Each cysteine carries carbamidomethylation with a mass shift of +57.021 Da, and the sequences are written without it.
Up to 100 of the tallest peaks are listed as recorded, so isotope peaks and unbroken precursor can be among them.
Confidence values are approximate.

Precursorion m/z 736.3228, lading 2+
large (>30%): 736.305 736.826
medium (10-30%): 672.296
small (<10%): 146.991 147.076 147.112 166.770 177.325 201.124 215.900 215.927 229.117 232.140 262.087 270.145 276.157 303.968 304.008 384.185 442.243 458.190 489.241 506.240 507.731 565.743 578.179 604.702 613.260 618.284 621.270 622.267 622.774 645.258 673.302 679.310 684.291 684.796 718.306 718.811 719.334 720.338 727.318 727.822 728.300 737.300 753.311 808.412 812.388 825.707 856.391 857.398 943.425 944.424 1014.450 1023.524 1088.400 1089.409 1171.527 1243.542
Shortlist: {"DINDASHTEGAEGR": "99%"}
Calculated mass: 1470.6335 Da
Explained intensity: 24%
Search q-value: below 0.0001
Source protein: LRR binding FLII interacting protein 1 (LRRFIP1, A0A3Q1MHP5)
Species: Bos taurus
Neutral mass: 1470.631 Da
Order taken from the database: D1-I2, N3-D4, G10-E12, G13-R14
Marked peaks: 232.140 [y2], 489.241 [y5], 618.284 [y6], 719.334 [y7], 856.391 [y8], 943.425 [y9], 1014.450 [y10], 507.731 [y10++], 1243.542 [y12], 622.267 [y12++], 229.117 [b2], 458.190 [b4], 753.311 [b7], 613.260 [y12-H2O++], 201.124 [a2], 727.318 [parent-H2O++], 622.774 [y12++ isotope], 720.338 [y7 isotope], 727.822 [parent-H2O++ isotope], 857.398 [y8 isotope], 944.424 [y9 isotope]

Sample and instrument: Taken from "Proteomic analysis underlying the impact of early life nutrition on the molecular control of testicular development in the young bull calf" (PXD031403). Sample source (organism): Bos taurus. Sample details: material: testes parenchyma. Digestion: trypsin. The mass spectrometer used was Q Exactive, with HCD as the fragmentation method.